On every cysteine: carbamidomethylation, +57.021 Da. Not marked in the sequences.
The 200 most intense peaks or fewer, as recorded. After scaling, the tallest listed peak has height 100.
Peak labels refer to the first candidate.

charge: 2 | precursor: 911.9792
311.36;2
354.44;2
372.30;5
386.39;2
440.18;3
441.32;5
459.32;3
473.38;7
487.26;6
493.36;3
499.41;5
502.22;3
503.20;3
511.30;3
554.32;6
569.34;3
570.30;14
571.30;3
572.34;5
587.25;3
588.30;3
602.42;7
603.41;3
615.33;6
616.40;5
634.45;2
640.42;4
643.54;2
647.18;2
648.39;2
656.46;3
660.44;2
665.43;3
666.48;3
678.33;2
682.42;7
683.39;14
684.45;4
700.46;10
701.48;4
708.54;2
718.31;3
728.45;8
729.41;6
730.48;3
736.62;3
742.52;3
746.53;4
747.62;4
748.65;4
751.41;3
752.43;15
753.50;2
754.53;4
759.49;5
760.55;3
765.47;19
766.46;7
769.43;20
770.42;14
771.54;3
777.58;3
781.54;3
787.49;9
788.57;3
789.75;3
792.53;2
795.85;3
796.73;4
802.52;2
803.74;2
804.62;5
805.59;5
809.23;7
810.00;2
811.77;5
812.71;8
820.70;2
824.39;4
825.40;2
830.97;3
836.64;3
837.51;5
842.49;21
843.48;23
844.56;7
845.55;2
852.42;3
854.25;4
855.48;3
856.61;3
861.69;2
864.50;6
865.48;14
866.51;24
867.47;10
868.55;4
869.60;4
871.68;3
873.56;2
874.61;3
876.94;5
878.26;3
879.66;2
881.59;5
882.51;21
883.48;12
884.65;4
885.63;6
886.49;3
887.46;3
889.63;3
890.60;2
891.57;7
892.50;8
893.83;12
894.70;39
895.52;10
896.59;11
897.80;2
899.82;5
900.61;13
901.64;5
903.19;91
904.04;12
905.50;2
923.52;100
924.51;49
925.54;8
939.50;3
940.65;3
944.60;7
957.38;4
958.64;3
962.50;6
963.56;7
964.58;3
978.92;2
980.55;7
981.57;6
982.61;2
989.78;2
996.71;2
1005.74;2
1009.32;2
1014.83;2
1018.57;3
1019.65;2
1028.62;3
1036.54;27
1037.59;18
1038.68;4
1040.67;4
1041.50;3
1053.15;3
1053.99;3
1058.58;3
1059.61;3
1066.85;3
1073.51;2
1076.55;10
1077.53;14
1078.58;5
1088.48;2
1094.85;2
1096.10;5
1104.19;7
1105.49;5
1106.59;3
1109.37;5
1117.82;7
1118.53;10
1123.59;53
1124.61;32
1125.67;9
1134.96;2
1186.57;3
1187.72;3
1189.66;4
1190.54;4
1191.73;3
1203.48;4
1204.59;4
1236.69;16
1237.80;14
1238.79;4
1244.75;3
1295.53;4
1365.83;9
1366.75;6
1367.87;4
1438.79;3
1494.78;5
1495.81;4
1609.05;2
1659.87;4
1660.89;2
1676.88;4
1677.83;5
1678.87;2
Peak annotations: 473.38 -> y_4 | 602.42 -> y_5 | 765.47 -> y_6 | 866.51 -> y_7 | 923.52 -> y_8 | 1036.54 -> y_9 | 1123.59 -> y_10 | 1236.69 -> y_11 | 1365.83 -> y_12 | 1494.78 -> y_13 | 587.25 -> b_5 | 700.46 -> b_6 | 787.49 -> b_7 | 900.61 -> b_8 | 1058.58 -> b_10 | 905.50 -> y_8-H2O | 1018.57 -> y_9-H2O | 441.32 -> b_4-NH3 | 569.34 -> b_5-H2O | 570.30 -> b_5-NH3 | 682.42 -> b_6-H2O | 683.39 -> b_6-NH3 | 769.43 -> b_7-H2O | 882.51 -> b_8-H2O | 939.50 -> b_9-H2O | 1659.87 -> b_15-NH3 | 903.19 -> precursor-H2O(2+) | 571.30 -> b_5-NH3 M+1 | 603.41 -> y_5 M+1 | 684.45 -> b_6-NH3 M+1 | 701.48 -> b_6 M+1 | 766.46 -> y_6 M+1 | 788.57 -> b_7 M+1 | 867.47 -> y_7 M+1 | 901.64 -> b_8 M+1 | 924.51 -> y_8 M+1 | 1037.59 -> y_9 M+1 | 1124.61 -> y_10 M+1 | 1237.80 -> y_11 M+1 | 1366.75 -> y_12 M+1 | 1495.81 -> y_13 M+1 | 1660.89 -> b_15-NH3 M+1
Sequence: QSLEELSIGTYENLVK
Confidence in the match: very strong, 99%
PTMs: none; Theoretical neutral mass: 1821.9360 Da; Error: +4.3 ppm; Share of listed intensity explained: 46%; Backbone bonds with an ion: 10 of 15; Precursor neutral mass: 1821.944 Da; Residues whose order the peaks leave open: Q1-L3, N13-K16

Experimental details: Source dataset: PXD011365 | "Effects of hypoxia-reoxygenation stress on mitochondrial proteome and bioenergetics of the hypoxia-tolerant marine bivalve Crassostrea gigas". The biological material was derived from Magallana gigas. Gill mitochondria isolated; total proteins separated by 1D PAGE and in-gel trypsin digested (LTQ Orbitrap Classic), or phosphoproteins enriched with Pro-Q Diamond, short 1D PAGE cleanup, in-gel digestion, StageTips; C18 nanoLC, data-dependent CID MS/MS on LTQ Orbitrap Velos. Sample details: material: gill mitochondria; extract: phosphoprotein-enriched mitochondrial proteins. Enzyme used for proteolysis: trypsin. Fragment m/z values are accurate only to about 0.5.